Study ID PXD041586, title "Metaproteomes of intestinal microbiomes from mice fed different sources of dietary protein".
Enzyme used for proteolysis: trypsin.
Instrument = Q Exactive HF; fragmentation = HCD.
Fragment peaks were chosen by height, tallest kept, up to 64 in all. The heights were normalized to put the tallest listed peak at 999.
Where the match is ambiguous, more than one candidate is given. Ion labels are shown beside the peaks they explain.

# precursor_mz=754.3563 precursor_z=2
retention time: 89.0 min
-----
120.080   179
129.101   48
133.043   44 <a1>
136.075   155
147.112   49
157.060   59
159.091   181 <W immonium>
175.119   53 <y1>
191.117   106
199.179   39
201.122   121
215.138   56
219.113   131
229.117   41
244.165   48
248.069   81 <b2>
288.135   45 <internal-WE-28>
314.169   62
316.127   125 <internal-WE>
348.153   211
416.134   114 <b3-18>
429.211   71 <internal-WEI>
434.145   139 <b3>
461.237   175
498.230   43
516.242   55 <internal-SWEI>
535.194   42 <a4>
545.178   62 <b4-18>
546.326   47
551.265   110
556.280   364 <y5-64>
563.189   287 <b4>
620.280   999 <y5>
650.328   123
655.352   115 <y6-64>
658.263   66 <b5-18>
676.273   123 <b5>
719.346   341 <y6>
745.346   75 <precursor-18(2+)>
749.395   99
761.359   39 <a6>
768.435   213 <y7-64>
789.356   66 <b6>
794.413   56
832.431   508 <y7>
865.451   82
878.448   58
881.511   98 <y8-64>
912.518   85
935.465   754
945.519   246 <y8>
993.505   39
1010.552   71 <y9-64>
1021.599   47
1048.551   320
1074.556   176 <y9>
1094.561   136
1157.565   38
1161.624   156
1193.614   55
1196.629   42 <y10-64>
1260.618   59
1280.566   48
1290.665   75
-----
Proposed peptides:
1. C(cam)SWEILVPSM(ox)NR (confidence 99%)
Modifications: carbamidomethylation on C1 and oxidation on M10; Molecular formula: C64H102N18O20S2; Calculated monoisotopic mass: 1506.6959 Da; Precursor mass error: +1.4 ppm; Backbone bonds with an ion: 7 of 11; Protein: Scavenger receptor cysteine-rich domain-containing protein DMBT1 (Dmbt1, Q60997); Residues: 1407-1418; Measured neutral mass: 1506.698 Da